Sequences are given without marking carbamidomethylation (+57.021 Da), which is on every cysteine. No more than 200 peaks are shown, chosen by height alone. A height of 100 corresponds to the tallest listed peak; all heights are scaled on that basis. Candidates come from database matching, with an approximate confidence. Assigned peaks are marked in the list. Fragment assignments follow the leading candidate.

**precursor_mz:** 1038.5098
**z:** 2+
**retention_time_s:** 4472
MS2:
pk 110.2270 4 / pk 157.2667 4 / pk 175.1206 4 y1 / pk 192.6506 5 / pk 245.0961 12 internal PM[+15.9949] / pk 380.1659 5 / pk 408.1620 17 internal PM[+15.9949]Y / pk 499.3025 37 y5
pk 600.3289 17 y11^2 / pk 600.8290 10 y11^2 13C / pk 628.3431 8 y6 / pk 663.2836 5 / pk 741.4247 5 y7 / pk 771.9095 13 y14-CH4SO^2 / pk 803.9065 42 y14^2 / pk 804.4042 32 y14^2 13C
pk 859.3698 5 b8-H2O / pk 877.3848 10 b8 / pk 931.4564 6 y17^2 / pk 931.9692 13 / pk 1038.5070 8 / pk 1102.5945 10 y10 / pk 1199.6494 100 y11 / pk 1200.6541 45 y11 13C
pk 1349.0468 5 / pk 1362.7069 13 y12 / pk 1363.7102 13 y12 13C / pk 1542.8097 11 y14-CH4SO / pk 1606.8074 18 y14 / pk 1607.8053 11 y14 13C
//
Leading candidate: DVGPTPM[+15.9949]YPPTYLEPGIGR
Conf.: 0.99
Lower-ranked matches: none close
Mods: oxidation on M7
Chemical formula: C94H142N22O29S
Monoisotopic mass: 2075.0034 Da
Precursor error: +0.8 ppm
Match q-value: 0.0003
Source protein: LIM domain-binding protein 1 (LDB1, Q86U70)
Protein's organism: Homo sapiens
Precursor neutral mass: 2075.005 Da

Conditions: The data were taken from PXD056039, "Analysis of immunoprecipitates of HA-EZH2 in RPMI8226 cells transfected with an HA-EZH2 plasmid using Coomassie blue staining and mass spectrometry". The sample was prepared from Homo sapiens. Sample details: strain: RPMI8226; material: myeloma cell line immunoprecipitate; genotype: transfected with HA-EZH2 plasmid; treatment: anti-HA immunoprecipitation (bait HA-EZH2); extract: anti-HA immunoprecipitate, SDS-PAGE gel band, trypsin digest. The sample was digested using trypsin. Measured on LTQ Orbitrap (HCD).